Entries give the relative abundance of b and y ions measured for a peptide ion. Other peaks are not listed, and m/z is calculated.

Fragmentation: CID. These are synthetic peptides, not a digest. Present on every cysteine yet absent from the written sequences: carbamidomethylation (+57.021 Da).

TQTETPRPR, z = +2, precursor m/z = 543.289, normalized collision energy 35
175.119 9 y1
230.114 3 b2
263.166 1 y4²⁺
272.172 10 y2
313.690 5 y5²⁺
331.161 8 b3
378.212 4 y6²⁺
428.273 13 y3
456.233 6 b8²⁺
460.204 11 b4
492.765 13 y8²⁺
525.326 100 y4
561.251 19 b5
626.373 13 y5
755.416 4 y6
814.405 5 b7
856.464 5 y7
911.458 12 b8

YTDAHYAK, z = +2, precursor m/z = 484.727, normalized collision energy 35
147.113 4 y1
218.150 6 y2
265.118 21 b2
295.158 2 y5²⁺
352.672 6 y6²⁺
380.145 6 b3
381.213 19 y3
403.196 19 y7²⁺
411.674 5 b7²⁺
451.182 14 b4
518.272 12 y4
588.241 15 b5
589.309 23 y5
704.336 100 y6
751.305 5 b6
805.384 25 y7
822.342 20 b7

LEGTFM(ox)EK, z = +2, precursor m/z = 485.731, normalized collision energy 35
147.113 1 y1
243.134 31 b2
276.155 1 y2
285.633 1 y4²⁺
300.155 2 b3
336.157 1 y5²⁺
364.668 1 y6²⁺
401.203 2 b4
423.191 2 y3
429.189 2 y7²⁺
548.271 1 b5
570.259 7 y4
671.307 4 y5
695.307 1 b6
728.328 100 y6
824.349 1 b7
857.371 6 y7